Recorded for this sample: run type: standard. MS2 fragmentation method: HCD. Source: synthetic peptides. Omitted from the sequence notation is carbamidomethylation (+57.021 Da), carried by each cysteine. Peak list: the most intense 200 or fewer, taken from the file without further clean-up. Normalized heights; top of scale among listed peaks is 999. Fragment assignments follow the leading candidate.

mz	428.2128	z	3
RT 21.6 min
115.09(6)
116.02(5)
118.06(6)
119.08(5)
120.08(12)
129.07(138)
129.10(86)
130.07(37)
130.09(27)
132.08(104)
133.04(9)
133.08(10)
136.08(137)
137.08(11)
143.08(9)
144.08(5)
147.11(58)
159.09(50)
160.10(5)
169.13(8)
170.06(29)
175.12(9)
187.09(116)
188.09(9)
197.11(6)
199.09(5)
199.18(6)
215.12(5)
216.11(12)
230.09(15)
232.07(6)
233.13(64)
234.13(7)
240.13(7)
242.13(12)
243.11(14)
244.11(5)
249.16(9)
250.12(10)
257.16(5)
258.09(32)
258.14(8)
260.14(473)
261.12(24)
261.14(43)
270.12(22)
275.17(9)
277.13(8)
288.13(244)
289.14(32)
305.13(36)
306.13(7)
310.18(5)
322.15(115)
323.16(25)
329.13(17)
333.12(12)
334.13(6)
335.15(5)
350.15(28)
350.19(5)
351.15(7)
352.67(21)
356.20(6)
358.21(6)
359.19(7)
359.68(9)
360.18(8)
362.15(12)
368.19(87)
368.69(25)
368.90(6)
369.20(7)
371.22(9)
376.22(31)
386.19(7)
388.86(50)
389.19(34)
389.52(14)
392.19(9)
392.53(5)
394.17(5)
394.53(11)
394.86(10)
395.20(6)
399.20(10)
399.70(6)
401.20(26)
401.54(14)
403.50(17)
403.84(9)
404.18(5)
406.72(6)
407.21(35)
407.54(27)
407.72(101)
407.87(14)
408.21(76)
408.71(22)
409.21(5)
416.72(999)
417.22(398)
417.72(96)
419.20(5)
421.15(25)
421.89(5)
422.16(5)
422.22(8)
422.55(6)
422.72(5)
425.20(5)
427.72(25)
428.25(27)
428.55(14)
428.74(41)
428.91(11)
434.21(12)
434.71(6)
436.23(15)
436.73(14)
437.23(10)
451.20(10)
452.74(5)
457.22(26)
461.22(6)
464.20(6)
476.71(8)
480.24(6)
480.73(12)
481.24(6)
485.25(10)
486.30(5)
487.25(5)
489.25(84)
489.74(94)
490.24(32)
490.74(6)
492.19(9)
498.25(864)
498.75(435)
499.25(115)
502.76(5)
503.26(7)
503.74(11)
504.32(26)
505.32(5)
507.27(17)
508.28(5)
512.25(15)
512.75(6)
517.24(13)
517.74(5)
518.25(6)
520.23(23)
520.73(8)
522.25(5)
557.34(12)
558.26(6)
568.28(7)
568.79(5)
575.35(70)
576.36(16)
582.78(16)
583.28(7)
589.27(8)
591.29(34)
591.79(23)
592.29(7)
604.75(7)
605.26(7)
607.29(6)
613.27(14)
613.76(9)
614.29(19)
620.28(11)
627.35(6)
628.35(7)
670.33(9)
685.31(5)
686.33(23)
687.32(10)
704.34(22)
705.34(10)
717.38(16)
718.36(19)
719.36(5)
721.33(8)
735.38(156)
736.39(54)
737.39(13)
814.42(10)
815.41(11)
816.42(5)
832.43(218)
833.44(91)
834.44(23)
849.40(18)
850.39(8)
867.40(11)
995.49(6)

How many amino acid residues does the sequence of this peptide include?
Number of residues: 10.

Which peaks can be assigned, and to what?
- 147.11: y1 +K
- 275.17: y2 +Q
- 376.22: y3 +T
- 504.32: y4 +K
- 575.35: y5 +A
- 735.38: y6 +C
- 368.19: y6(2+)
- 832.43: y7 +P
- 416.72: y7(2+)
- 498.25: y8(2+) +Y
- 591.29: y9(2+) +W
- 394.53: y9(3+)
- 288.13: b2 +TW
- 451.20: b3 +Y
- 129.10: y1-H2O
- 130.09: y1-NH3
- 257.16: y2-H2O
- 258.14: y2-NH3
- 358.21: y3-H2O
- 359.19: y3-NH3
- 486.30: y4-H2O
- 557.34: y5-H2O
- 717.38: y6-H2O
- 718.36: y6-NH3
- 359.68: y6-NH3(2+)
- 814.42: y7-H2O
- 815.41: y7-NH3
- 407.72: y7-H2O(2+)
- 408.21: y7-NH3(2+)
- 489.25: y8-H2O(2+)
- 489.74: y8-NH3(2+)
- 582.78: y9-NH3(2+)
- 270.12: b2-H2O
- 260.14: a2
- 232.07: int(CA)
- 258.09: int(PC)
- 322.15: int(WY-CO)
- 329.13: int(PCA)
- 350.15: int(WY)
- 421.15: int(YPC)
- 457.22: int(PCAK)
- 461.22: int(CAKT)
- 492.19: int(YPCA)
- 686.33: int(PCAKTQ)
- 133.04: immonium C(cam)
- 136.08: immonium Y
- 159.09: immonium W
- 137.08: immonium Y M+1
- 160.10: immonium W M+1
- 261.14: a2 M+1
- 289.14: b2 M+1
- 323.16: int(WY-CO) M+1
- 351.15: int(WY) M+1
- 368.69: y6(2+) M+1
- 369.20: y6(2+) M+2
- 394.86: y9(3+) M+1
- 408.71: y7-NH3(2+) M+1
- 417.22: y7(2+) M+1
- 417.72: y7(2+) M+2
- 422.16: int(YPC) M+1
- 490.24: y8-NH3(2+) M+1
- 498.75: y8(2+) M+1
- 499.25: y8(2+) M+2
- 505.32: y4 M+1
- 576.36: y5 M+1
- 591.79: y9(2+) M+1
- 592.29: y9(2+) M+2
- 687.32: int(PCAKTQ) M+1
- 719.36: y6-NH3 M+1
- 736.39: y6 M+1
- 737.39: y6 M+2
- 833.44: y7 M+1
- 834.44: y7 M+2

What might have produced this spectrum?
TWYPCAKTQK
Match confidence: high
Probably mixed in: RQAEEYANFR (3+), giving y1 175.12, b3 356.20, y3 436.23, b4 485.25, y4 507.27, b5 614.29, y5 670.33